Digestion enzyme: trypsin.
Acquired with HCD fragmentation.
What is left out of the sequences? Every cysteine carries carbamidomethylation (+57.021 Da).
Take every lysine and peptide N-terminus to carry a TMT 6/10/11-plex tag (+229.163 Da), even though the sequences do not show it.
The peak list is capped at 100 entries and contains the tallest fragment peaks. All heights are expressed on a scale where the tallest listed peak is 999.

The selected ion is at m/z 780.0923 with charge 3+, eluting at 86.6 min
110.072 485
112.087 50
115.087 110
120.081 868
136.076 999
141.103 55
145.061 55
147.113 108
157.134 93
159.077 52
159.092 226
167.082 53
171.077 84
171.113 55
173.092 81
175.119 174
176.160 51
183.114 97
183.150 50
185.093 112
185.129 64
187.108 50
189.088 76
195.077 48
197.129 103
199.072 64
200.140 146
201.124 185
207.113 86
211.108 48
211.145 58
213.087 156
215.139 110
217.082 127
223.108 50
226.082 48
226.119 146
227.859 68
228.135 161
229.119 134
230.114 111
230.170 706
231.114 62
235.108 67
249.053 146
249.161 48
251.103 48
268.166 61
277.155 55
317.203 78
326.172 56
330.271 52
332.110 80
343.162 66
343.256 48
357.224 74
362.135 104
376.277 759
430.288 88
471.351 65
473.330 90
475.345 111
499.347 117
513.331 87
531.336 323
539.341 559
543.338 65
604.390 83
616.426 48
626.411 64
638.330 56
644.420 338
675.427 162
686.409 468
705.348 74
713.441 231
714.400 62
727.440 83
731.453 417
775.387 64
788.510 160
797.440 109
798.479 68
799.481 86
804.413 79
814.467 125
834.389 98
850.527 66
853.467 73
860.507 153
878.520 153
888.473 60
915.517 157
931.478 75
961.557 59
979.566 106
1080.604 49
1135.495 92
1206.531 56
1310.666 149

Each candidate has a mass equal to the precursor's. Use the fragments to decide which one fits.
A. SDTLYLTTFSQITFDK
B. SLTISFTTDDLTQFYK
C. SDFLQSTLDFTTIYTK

Chosen: B (SLTISFTTDDLTQFYK). How many b and y ions does each candidate match? 2 for A, 14 for B and 2 for C.

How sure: near certain, 99%
Fragment ions:
- 120.081: imm(F)
- 136.076: imm(Y)
- 183.114: internal IS-H2O
- 189.088: internal TD-CO
- 197.129: internal LT-H2O
- 199.072: internal TD-H2O
- 201.124: internal IS
- 207.113: internal SF-CO
- 215.139: internal LT
- 217.082: internal TD
- 229.119: internal DL
- 230.114: internal TQ
- 230.170: tag ion
- 235.108: internal SF
- 317.203: b1
- 332.110: internal TDD
- 376.277: y1
- 430.288: b2
- 531.336: b3
- 539.341: y2
- 616.426: a4
- 626.411: b4-H2O
- 644.420: b4
- 686.409: y3
- 713.441: b5-H2O
- 731.453: b5
- 797.440: y4-NH3
- 804.413: y11++
- 814.467: y4
- 850.527: a6
- 860.507: b6-H2O
- 878.520: b6
- 915.517: y5
- 961.557: b7-H2O
- 979.566: b7
- 1310.666: b10